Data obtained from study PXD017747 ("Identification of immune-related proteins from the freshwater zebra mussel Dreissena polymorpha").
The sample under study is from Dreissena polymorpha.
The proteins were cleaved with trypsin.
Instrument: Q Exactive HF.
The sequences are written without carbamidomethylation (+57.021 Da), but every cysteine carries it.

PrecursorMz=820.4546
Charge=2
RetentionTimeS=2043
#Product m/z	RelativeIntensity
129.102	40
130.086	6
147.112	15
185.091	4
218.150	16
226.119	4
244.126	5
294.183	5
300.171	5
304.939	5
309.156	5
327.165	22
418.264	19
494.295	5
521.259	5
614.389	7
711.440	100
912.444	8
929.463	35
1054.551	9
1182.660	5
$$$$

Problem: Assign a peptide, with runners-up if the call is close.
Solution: AATTLKNNDPPVSLAK, probability 99%

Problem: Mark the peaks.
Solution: y1-H2O = 129.102, y1-NH3 = 130.086, y1 = 147.112, y2 = 218.150, b3-H2O = 226.119, b3 = 244.126, internal PPV = 294.183, b4-H2O = 327.165, y4 = 418.264, internal PPVSL = 494.295, y6 = 614.389, y7 = 711.440, b9-NH3 = 912.444, b9 = 929.463, y10 = 1054.551, y11 = 1182.660

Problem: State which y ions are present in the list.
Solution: y1, y2, y4, y6, y7, y10 and y11.